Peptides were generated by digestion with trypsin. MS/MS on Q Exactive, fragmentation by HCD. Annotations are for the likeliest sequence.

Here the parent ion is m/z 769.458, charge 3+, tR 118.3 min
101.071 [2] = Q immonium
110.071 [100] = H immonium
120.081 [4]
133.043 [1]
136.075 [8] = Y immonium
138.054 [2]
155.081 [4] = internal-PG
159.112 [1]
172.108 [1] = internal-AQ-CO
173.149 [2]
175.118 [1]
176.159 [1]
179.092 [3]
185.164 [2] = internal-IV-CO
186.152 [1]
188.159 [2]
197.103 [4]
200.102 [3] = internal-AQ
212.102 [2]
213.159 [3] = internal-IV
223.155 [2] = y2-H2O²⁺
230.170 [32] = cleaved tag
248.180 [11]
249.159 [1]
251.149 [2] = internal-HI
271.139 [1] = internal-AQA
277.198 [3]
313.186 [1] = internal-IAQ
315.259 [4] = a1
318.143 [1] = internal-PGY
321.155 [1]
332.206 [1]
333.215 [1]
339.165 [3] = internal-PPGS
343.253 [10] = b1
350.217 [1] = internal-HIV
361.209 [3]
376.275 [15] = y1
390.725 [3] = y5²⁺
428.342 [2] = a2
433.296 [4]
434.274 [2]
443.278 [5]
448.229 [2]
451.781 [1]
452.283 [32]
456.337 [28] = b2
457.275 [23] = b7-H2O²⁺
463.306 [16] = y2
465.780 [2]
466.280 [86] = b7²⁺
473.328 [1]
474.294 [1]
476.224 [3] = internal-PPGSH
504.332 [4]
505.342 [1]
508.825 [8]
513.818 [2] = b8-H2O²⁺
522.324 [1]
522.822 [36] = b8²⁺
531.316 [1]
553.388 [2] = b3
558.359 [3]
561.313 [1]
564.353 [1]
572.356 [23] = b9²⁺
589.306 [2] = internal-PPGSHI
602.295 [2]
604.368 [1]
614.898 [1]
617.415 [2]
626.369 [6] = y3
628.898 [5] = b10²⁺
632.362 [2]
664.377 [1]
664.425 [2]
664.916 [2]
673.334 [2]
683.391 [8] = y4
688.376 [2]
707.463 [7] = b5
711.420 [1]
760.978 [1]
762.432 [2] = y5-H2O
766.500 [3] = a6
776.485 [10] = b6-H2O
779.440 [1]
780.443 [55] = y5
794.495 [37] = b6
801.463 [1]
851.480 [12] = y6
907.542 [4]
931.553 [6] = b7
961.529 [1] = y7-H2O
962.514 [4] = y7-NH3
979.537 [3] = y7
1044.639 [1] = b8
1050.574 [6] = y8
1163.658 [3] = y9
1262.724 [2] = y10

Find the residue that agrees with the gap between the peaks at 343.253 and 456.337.
A gap of 113.084 fits leucine or isoleucine (L/I), residue mass 113.084.

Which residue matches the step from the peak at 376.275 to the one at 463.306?
Measured gap 87.031 versus residue mass 87.032: a match to serine (S).

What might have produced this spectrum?
[TMT6plex]-LLPPGSHIVIAQAPGYSK[TMT6plex] (very strong, 99%)
Probable second peptide in the scan: [TMT6plex]-MLGTPVFTSK[TMT6plex], charge 2, m/z 769.95; its peaks: b2 474.294, b3 531.316, y3 564.353, b4 632.362, y4 711.420, y6 907.542